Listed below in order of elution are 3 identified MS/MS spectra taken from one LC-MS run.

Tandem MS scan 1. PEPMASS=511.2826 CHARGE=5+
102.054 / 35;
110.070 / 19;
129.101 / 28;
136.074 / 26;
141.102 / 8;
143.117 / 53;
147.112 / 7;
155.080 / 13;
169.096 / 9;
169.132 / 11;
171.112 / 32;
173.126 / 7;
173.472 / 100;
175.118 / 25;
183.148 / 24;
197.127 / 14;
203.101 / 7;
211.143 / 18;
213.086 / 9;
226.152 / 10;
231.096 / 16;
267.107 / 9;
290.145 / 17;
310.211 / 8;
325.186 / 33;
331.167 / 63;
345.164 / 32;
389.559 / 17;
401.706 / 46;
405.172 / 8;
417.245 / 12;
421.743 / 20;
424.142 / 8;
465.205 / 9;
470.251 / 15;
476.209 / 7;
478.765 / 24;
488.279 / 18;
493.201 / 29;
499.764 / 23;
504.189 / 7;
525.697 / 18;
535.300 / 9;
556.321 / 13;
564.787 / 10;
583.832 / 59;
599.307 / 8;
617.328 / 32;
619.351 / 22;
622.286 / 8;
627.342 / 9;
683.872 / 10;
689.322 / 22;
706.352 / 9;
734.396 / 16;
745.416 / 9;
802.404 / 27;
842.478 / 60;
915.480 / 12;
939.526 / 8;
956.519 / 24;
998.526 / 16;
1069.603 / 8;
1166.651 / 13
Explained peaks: y1 147.112; y5 617.328; y7 842.478; y7^2 421.743; y8 956.519; y8^2 478.765; y9 1069.603; y9^2 535.300; y10 1166.651; y10^2 583.832; y10^3 389.559; y11^2 619.351; y12^2 683.872; y13^2 734.396; b2 171.112; y1-H2O 129.101; y8-NH3^2 470.251; a2 143.117; PVL internal 310.211; PLN internal 325.186; PEEH internal 493.201; PEEHPV internal 689.322; imm. E 102.054; imm. H 110.070
Best hit: VAPEEHPVLLTEAPLNPKANREK
Certainty: 0.90
Other possibilities: n/a
Elemental formula: C113H186N32O35
Precursor mass error: +0.3 ppm
Observed mass: 2551.377 Da

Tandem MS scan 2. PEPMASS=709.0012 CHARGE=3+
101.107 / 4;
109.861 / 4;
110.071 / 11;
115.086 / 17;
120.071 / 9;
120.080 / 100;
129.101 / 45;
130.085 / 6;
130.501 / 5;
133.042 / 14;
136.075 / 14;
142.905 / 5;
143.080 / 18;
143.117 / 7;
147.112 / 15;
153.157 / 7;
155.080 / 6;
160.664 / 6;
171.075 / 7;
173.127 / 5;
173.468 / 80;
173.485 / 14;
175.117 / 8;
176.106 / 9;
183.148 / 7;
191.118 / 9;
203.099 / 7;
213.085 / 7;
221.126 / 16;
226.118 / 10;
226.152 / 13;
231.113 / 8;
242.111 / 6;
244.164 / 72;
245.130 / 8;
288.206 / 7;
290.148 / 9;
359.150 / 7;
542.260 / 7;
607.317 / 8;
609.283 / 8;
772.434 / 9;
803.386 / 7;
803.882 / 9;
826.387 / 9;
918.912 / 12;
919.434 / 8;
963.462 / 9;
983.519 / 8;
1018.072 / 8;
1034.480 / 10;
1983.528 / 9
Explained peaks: y1 147.112; y2 244.164; y7 772.434; b2 143.080; b3 290.148; y1-H2O 129.101; y1-NH3 130.085; y2-H2O 226.152; a2 115.086; imm. K 101.107; imm. F 120.080; imm. C(cam) 133.042
Best hit: AAFTEC[Carbamidomethyl]C[Carbamidomethyl]QAADKAAC[Carbamidomethyl]LLPK
Certainty: 0.90
Other possibilities: n/a
Elemental formula: C89H145N25O29S3
Precursor mass error: +0.7 ppm
Protein: Albumin (ALB, P02768)
Observed mass: 2123.982 Da

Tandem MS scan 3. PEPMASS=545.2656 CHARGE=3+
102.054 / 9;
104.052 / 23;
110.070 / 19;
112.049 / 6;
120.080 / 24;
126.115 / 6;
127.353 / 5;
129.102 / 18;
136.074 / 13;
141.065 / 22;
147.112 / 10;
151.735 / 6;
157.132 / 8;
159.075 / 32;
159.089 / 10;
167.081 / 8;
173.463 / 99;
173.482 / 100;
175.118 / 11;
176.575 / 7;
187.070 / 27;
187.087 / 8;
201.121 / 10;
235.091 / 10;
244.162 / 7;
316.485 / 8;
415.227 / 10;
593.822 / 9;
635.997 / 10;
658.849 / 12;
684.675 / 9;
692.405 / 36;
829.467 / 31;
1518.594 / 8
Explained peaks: y1 175.118; y6 692.405; y7 829.467; b2 187.070; a2 159.075; imm. E 102.054; imm. M 104.052; imm. H 110.070; imm. F 120.080
Best hit: GEMMDLQHGSLFLR
Certainty: 0.90
Other possibilities: n/a
Elemental formula: C70H112N20O21S2
Precursor mass error: -0.2 ppm
Protein: L-lactate dehydrogenase A chain (LDHA, P00338)
Observed mass: 1632.775 Da

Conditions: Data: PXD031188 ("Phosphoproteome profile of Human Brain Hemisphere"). Species sampled: Homo sapiens. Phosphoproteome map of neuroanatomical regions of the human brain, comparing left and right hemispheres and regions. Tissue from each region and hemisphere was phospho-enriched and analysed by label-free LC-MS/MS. The enzyme used for digestion was trypsin. The fragmentation method was HCD, and the measurements were made on Orbitrap Fusion.